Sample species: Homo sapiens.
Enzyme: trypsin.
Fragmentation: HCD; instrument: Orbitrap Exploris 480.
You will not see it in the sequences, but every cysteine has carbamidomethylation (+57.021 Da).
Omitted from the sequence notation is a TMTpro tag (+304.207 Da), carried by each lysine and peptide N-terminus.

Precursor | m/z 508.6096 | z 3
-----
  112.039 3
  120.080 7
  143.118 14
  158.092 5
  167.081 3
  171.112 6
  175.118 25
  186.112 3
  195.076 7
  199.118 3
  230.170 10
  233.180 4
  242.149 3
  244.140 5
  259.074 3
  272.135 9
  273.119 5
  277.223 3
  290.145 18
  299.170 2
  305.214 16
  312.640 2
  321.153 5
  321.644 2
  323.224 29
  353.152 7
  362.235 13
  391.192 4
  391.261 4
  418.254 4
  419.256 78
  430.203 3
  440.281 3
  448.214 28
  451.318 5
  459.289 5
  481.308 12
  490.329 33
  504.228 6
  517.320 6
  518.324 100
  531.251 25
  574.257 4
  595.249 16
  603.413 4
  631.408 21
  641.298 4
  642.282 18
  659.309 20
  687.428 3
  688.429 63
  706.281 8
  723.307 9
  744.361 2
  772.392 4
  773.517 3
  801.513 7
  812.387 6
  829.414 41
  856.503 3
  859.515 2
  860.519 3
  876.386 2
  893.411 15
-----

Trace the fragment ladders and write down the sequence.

The precursor sits at m/z 508.6096 with charge 3+, so the neutral mass is 1522.807 Da.

Take water plus a proton (19.018) as the start and read the y series from the C-terminus:
y1 175.118: +156.100 = R
y2 290.145: +115.027 = a mass that would fit D
y3 391.192: +101.047 = T
y4 448.214: +57.022 = G
y5 595.249: +147.035 = M(+15.99)
y6 723.307: +128.058 = Q
y8 893.411: +170.104 = possibly A + V, or G + L/I
The whole peptide (MH+) lies 630.40 above the last y ion, matching a stretch that the mass alone does not identify

For the b series, read from the N-terminus and start from a proton (1.007):
b1 419.256: +418.249 = N with the terminal +304.21
b2 518.324: +99.068 = V
b3 631.408: +113.084 = L/I
b4 688.429: +57.021 = G
b5 801.513: +113.084 = L/I

Partial sequence: NVLGLQM(+15.99)GT{115.027}R. I and L are not distinguished.

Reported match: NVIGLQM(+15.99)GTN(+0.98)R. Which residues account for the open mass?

The gap of 115.027 is N(+0.98), calculated 115.027.
The whole peptide comes to 1522.810 Da, against 1522.807 measured.

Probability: 99%
Fragment ions: 143.118 (internal-IG-CO), 158.092 (y1-NH3), 171.112 (internal-IG), 175.118 (y1), 242.149 (internal-LQ), 272.135 (y2-H2O), 273.119 (y2-NH3), 290.145 (y2), 299.170 (internal-GLQ), 305.214 (intact tag), 353.152 (y6-H2O++), 391.192 (y3), 391.261 (a1), 419.256 (b1), 430.203 (y4-H2O), 448.214 (y4), 490.329 (a2), 518.324 (b2), 531.251 (y5-CH4SO), 595.249 (y5), 603.413 (a3), 631.408 (b3), 659.309 (y6-CH4SO), 688.429 (b4), 706.281 (y6-NH3), 723.307 (y6), 772.392 (y7-CH4SO), 773.517 (a5), 801.513 (b5), 829.414 (y8-CH4SO), 876.386 (y8-NH3), 893.411 (y8)